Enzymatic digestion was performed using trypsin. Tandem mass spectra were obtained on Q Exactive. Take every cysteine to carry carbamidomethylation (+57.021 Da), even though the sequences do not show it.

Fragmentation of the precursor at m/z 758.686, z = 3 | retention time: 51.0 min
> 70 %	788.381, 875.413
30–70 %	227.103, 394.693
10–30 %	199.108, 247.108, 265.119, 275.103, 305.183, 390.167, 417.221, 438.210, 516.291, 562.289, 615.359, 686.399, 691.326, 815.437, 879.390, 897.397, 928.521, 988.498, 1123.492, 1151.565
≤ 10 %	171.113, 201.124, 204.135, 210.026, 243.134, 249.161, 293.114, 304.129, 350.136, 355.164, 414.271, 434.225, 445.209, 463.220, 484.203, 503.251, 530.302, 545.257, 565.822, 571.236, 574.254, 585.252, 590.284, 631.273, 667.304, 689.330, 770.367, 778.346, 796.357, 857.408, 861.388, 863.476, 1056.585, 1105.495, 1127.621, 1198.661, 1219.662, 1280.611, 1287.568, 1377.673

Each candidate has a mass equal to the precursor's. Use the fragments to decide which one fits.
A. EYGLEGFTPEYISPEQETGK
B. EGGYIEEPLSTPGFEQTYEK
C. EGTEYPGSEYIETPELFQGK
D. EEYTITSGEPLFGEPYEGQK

Result: A, EYGLEGFTPEYISPEQETGK.

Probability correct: 0.99
What each peak is:
- 171.113: int. GL
- 199.108: int. TP
- 201.124: int. IS
- 204.135: y2
- 227.103: int. PE
- 243.134: int. LE
- 265.119: a2
- 275.103: b2-18
- 293.114: b2
- 305.183: y3
- 350.136: b3
- 355.164: int. PEQ
- 390.167: int. PEY
- 394.693: y7^2+
- 434.225: y4
- 438.210: y8^2+
- 445.209: b4-18
- 463.220: b4
- 484.203: int. PEQE
- 503.251: int. PEYI
- 545.257: y5-17
- 562.289: y5
- 574.254: b5-18
- 585.252: int. PEQET
- 590.284: int. PEYIS
- 631.273: b6-18
- 689.330: y12^2+
- 691.326: y6
- 770.367: y7-18
- 778.346: b7-18
- 788.381: y7
- 796.357: b7
- 857.408: y8-18
- 875.413: y8
- 879.390: b8-18
- 897.397: b8
- 988.498: y9
- 1105.495: b10-18
- 1123.492: b10
- 1151.565: y10
- 1280.611: y11
- 1377.673: y12